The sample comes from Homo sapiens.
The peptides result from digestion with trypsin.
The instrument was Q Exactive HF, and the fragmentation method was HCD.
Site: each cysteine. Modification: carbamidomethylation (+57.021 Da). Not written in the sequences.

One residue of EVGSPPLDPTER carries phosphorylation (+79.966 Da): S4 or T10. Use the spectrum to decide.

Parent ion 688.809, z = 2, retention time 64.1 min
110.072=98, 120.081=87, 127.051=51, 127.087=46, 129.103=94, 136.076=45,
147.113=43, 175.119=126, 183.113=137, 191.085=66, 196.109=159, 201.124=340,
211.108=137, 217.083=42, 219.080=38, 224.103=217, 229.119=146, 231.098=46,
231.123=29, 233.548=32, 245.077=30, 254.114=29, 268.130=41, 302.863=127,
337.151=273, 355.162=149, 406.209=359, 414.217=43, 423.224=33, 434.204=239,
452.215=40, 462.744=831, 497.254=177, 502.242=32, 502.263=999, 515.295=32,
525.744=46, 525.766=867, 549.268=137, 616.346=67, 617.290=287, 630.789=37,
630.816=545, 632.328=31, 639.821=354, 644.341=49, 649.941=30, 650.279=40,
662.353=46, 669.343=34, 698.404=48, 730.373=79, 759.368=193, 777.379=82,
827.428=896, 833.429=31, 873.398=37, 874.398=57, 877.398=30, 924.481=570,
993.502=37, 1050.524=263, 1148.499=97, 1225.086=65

The modification lies on S4, hence EVGS(ph)PPLDPTER. Putting the modification on S4 matches y8^2 at 462.744, y4 at 502.263 and y7 at 827.428; putting it on T10 does not.

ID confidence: 0.99
Ions assigned: 502.263 [y4], 827.428 [y7], 525.766 [y10-H3PO4^2], 462.744 [y8^2], 924.481 [y8], 639.821 [precursor-H3PO4^2], 201.124 [a2], 617.290 [y5], 1050.524 [y10-H3PO4], 497.254 [y9-H3PO4^2], 355.162 [b4-H3PO4], 229.119 [b2], 211.108 [b2-H2O], 549.268 [b6-H3PO4], 175.119 [y1], 1148.499 [y10], 777.379 [b8-H3PO4], 730.373 [y6], 662.353 [b7-H3PO4], 231.098 [int TE], 414.217 [y7^2], 268.130 [b3-H2O], 452.215 [b5-H3PO4], 993.502 [y9-H3PO4], 423.224 [int PPLD]